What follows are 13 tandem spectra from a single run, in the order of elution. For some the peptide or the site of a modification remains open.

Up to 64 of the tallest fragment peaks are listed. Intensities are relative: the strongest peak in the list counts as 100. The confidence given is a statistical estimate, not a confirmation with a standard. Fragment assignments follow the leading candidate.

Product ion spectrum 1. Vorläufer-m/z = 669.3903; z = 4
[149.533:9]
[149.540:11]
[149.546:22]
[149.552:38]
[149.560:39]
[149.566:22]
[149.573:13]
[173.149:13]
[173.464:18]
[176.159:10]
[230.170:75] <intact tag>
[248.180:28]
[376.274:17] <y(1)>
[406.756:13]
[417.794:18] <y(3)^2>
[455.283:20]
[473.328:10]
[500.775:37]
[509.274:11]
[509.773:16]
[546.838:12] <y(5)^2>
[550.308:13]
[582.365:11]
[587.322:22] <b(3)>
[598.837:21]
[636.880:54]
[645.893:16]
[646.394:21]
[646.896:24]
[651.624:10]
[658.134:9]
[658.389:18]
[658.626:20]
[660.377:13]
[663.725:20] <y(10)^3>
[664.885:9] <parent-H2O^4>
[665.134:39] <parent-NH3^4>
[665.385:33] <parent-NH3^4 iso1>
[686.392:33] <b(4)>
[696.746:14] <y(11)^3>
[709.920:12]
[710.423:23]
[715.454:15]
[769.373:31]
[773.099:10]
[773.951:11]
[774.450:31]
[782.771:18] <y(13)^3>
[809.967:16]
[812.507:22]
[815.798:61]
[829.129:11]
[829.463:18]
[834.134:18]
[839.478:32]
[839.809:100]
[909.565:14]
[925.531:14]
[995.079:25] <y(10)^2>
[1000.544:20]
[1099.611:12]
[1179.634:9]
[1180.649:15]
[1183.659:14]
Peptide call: (+229.16)-VEEVPQQK(+229.16)E(+57.02)EETK(+229.16)K(+229.16) (less likely)

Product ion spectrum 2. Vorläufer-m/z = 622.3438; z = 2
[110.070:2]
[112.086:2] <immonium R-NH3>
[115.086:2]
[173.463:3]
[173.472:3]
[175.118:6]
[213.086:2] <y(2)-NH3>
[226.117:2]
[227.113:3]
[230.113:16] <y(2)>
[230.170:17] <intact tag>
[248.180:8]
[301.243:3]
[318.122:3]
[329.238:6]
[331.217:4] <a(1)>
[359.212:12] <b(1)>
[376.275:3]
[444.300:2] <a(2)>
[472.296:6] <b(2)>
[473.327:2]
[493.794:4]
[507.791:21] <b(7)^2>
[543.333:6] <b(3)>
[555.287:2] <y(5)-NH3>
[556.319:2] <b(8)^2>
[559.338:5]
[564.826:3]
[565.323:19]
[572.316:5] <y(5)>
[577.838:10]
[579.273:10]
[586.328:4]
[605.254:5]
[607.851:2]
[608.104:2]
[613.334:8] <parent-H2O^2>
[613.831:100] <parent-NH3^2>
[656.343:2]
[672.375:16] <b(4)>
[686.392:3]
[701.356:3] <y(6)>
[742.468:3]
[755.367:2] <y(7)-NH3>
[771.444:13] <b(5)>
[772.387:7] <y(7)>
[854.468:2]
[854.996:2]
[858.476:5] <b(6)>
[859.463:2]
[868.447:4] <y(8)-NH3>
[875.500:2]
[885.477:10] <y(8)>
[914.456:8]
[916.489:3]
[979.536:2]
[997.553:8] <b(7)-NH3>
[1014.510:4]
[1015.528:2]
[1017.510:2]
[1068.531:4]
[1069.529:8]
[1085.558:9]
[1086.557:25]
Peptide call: (+229.16)-EIAEVSRPN (almost certain)
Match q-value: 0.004 | Cleavage: one end was not made by the enzyme

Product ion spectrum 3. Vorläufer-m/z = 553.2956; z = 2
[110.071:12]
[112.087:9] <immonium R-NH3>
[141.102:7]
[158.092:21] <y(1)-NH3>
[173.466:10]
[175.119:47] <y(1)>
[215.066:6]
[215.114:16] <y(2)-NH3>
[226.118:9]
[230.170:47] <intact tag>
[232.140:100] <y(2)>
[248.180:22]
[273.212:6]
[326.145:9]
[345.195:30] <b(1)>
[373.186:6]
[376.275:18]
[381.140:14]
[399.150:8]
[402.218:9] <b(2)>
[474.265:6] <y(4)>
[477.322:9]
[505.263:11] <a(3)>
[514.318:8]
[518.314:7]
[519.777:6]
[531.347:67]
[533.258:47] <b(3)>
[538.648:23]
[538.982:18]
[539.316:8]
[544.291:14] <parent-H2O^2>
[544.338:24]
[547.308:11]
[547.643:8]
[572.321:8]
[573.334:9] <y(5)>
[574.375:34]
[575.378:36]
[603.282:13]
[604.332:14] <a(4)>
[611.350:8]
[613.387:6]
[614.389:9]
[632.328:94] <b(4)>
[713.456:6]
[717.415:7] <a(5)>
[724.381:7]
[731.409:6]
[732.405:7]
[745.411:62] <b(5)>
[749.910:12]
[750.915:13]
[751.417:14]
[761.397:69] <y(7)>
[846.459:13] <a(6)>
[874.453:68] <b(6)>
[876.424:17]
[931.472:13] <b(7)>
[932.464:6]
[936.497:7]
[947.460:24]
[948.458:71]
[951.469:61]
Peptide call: (+229.16)-DGMVLEGR (almost certain)
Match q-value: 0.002

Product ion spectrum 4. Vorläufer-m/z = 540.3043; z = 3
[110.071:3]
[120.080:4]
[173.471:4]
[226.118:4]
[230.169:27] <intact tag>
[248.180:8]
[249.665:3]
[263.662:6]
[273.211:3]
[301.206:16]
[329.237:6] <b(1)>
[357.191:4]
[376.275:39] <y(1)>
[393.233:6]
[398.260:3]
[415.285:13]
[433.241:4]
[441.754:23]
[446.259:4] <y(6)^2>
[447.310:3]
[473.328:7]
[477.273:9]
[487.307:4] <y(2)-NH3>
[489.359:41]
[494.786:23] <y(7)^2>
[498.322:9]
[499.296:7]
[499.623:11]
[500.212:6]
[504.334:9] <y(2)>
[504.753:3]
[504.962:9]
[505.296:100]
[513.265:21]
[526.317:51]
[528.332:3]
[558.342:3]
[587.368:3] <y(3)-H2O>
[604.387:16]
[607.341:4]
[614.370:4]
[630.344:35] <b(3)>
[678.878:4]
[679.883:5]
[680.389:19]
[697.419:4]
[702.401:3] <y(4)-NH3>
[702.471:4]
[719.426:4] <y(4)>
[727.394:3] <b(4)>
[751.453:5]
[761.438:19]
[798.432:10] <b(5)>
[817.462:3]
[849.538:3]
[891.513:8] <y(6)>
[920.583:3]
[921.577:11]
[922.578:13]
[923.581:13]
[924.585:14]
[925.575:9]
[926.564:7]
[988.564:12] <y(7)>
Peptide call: (+229.16)-VWDPATNTQK(+229.16) at M+1 (almost certain)
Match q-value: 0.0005

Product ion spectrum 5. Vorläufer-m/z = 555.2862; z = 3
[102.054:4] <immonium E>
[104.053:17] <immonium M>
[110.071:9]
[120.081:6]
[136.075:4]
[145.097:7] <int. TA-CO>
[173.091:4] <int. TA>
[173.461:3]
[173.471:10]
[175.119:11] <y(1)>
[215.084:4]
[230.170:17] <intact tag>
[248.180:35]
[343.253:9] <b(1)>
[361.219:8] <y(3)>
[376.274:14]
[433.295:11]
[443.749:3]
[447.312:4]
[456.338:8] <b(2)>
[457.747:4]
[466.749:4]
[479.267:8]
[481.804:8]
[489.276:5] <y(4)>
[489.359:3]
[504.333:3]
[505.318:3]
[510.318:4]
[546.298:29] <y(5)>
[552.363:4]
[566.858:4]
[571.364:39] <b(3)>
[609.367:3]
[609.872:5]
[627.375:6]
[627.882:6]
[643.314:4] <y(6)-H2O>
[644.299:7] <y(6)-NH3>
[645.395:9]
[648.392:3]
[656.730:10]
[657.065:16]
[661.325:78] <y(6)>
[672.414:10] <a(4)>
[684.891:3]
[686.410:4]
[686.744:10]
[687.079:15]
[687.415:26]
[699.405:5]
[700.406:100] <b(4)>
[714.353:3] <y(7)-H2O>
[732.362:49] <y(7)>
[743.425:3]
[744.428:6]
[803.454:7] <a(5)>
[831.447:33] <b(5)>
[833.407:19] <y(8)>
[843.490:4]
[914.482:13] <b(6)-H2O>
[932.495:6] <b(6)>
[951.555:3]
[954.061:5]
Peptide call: (+229.16)-LLDEMTAN(+0.98)GQSVR (almost certain)
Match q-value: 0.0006

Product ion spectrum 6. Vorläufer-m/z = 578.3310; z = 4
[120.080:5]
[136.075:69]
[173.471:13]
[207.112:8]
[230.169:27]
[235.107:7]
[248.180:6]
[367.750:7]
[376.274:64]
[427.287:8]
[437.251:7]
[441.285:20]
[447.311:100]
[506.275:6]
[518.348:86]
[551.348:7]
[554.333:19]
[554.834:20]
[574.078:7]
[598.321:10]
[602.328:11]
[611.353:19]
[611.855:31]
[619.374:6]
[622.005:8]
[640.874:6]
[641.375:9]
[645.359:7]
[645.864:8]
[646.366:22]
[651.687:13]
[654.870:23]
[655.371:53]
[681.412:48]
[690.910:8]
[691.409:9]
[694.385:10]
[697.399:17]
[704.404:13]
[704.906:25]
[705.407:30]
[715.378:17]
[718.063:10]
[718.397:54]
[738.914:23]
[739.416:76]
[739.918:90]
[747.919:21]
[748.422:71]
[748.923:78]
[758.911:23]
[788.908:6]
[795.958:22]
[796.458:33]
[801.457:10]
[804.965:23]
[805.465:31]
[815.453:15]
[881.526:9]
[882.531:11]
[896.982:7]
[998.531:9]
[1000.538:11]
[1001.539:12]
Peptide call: unknown

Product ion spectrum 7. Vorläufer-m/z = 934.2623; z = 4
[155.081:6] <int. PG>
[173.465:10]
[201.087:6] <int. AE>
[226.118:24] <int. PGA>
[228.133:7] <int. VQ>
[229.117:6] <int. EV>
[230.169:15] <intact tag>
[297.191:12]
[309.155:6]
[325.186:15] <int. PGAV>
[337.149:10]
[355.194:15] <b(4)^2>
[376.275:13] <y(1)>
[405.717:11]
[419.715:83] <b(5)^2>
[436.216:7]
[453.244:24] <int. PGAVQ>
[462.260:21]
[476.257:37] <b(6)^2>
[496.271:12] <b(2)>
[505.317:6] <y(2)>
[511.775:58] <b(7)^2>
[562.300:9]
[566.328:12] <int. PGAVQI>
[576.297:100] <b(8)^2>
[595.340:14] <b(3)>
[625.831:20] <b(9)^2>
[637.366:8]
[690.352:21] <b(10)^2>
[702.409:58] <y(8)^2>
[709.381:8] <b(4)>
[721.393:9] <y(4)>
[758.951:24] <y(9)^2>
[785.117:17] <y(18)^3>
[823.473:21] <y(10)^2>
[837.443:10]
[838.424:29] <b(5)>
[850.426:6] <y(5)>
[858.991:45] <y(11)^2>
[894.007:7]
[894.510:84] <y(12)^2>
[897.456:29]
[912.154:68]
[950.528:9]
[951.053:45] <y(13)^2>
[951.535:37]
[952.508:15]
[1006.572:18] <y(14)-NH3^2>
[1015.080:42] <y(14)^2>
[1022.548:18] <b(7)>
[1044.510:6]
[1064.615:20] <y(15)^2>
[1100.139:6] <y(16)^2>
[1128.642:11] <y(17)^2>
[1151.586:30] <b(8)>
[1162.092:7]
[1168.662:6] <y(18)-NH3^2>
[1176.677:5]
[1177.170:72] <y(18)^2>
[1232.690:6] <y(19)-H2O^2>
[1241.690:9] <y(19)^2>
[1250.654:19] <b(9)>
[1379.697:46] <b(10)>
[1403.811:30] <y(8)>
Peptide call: (+229.16)-EHVNEIAEVEPGAVQIAAELPVK(+229.16)ESEEK(+229.16) at M+2 (almost certain)
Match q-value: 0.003

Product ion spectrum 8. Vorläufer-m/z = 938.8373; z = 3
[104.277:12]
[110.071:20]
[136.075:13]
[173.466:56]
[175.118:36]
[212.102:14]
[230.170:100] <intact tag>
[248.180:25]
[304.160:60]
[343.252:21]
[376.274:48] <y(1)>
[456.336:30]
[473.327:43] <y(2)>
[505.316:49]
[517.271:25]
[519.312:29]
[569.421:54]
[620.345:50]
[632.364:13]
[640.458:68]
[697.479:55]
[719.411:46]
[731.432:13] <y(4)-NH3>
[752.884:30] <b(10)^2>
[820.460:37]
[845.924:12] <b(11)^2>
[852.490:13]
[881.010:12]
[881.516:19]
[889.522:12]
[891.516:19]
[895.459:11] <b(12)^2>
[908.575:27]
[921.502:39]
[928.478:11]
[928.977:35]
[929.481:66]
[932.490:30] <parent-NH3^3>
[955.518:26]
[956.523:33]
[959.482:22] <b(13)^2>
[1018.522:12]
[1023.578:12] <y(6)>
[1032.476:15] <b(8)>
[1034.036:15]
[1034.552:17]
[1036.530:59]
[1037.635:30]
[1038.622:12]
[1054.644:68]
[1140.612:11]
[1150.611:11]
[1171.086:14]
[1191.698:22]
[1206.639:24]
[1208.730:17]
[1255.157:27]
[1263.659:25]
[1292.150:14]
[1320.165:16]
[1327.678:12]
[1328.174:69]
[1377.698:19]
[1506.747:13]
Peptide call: (+229.16)-TQQSGEGDK(+229.16)DWVQFQFPK(+229.16) at M+2 (more likely than not)

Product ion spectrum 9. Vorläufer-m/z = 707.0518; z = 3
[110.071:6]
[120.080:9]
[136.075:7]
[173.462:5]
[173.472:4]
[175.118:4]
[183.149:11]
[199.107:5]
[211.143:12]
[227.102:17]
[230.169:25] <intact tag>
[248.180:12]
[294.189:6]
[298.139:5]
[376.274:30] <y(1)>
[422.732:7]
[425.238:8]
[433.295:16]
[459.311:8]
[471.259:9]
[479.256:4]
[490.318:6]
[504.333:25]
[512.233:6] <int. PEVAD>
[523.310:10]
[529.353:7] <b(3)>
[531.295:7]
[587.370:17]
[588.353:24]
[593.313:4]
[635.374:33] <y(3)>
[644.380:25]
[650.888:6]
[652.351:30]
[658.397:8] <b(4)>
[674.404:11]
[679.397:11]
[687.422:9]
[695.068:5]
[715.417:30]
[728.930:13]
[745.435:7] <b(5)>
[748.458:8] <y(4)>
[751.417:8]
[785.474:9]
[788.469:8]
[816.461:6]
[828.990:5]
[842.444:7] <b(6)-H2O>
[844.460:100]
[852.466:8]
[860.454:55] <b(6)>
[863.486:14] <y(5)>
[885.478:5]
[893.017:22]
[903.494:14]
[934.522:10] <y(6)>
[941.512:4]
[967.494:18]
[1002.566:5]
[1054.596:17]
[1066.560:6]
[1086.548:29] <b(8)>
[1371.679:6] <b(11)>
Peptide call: (+229.16)-SLVESDPEVADIM(+57.02)AK(+229.16) (less likely)

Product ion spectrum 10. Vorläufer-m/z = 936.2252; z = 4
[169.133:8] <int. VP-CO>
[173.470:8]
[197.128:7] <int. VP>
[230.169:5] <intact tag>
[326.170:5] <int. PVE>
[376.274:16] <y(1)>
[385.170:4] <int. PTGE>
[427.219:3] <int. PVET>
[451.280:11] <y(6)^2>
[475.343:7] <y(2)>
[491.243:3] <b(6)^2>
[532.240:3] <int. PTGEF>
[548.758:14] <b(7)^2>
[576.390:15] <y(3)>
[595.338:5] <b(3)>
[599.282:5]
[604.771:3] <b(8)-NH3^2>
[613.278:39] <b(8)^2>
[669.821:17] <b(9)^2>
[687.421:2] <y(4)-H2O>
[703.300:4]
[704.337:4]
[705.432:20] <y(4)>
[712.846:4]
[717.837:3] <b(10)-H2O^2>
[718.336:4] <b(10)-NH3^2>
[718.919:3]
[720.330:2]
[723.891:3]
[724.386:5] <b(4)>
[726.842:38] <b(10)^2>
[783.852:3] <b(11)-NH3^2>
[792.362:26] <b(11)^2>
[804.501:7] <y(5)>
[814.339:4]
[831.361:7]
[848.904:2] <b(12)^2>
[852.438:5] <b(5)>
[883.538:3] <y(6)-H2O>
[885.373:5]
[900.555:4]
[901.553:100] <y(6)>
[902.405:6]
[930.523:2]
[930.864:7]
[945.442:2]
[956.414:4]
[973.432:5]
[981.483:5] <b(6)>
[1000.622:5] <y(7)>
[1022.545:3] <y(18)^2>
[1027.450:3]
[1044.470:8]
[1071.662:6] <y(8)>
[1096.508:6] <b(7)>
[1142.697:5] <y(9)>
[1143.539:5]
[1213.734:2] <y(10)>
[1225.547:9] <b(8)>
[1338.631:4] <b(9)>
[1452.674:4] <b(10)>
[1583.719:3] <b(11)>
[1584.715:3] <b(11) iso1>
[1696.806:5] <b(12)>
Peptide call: (+229.16)-HLDEQEDELNMLPTGEFGNQAAAVPVETVK(+229.16) at M+2 (highly likely)
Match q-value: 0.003

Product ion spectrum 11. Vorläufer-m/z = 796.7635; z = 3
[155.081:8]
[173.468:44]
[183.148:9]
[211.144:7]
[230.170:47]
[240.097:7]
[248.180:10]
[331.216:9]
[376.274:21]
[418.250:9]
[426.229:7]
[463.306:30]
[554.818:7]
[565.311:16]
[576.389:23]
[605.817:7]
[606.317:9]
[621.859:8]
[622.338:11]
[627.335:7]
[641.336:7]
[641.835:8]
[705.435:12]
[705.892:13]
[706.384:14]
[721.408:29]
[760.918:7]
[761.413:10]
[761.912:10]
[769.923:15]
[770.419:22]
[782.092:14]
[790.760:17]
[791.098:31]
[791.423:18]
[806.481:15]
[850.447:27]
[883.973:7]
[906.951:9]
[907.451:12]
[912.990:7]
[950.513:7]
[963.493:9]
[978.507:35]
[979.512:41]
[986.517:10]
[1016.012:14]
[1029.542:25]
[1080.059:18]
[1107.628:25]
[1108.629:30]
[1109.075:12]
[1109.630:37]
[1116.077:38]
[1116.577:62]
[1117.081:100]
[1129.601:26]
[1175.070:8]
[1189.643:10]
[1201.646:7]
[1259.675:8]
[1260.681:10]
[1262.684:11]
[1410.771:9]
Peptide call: unknown

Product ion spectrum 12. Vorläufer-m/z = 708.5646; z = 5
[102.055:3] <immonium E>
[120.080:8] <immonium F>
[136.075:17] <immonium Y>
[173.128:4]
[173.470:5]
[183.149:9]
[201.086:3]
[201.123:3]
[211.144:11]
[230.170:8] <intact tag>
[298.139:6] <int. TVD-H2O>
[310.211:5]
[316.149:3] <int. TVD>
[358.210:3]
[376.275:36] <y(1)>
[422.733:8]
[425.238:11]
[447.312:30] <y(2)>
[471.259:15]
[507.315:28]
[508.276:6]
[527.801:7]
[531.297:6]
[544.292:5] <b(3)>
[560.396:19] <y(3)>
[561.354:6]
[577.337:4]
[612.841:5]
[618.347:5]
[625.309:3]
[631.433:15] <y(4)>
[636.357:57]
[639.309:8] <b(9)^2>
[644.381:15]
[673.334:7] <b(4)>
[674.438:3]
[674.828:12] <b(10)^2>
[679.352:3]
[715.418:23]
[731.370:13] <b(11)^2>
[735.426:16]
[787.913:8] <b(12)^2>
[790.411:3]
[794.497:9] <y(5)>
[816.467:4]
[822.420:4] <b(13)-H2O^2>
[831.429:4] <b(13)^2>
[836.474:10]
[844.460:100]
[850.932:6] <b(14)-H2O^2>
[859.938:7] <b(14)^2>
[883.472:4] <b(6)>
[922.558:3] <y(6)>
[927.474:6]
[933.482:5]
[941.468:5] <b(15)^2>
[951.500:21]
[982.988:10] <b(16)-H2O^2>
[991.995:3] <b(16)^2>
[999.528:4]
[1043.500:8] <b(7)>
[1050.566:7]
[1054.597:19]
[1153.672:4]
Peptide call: (+229.16)-QADEPLC(+57.02)PHALLSGYTVDGSFQQYAIAK(+229.16) at M+1 (more likely than not) / (+229.16)-QADEPLC(+57.02)PHALLSGYTVDGSFQ(+0.98)QYAIAK(+229.16) (less likely)
A deamidated peptide is hard to tell from a heavier isotope of the unmodified one.

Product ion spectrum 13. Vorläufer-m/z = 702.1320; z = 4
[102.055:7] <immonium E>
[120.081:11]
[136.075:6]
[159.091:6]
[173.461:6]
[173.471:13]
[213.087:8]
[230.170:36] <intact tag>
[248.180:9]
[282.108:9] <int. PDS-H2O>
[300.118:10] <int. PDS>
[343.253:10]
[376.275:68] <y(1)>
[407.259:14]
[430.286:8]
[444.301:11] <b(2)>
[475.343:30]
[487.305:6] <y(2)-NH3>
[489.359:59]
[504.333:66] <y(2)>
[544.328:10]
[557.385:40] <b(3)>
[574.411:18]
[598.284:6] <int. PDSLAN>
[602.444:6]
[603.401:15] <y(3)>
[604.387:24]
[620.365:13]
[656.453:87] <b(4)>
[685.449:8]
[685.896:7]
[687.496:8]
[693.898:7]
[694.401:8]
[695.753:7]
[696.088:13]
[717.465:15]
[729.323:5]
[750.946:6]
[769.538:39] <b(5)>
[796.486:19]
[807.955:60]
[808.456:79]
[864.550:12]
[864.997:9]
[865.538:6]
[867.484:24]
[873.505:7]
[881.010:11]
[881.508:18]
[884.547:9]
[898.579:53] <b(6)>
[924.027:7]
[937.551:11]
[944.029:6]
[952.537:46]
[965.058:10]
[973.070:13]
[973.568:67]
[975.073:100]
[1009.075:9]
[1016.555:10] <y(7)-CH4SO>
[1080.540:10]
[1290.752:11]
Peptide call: (+229.16)-TILVIEPDSLANMVTN(+0.98)M(+15.99)NVQK(+229.16) (less likely) / (+229.16)-TILVIEPDSLANMVTNM(+15.99)N(+0.98)VQK(+229.16) (less likely) / (+229.16)-TILVIEPDSLAN(+0.98)MVTNM(+15.99)NVQK(+229.16) (less likely)
Too few site-determining ions to place the modification firmly.

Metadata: The sample material stems from Thermochaetoides thermophila. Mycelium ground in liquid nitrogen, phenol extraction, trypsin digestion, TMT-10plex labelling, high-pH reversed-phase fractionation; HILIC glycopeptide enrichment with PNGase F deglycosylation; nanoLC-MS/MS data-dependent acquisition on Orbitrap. Sample conditions: strain: CGMCC 3.17990; material: mycelium; medium: CCM medium; time: 3 days growth; temperature: 30, 50 and 55 °C mixed in one TMT set; fraction: 7. The proteins had been digested by trypsin. Mass spectrometer Q Exactive Plus, fragmentation HCD.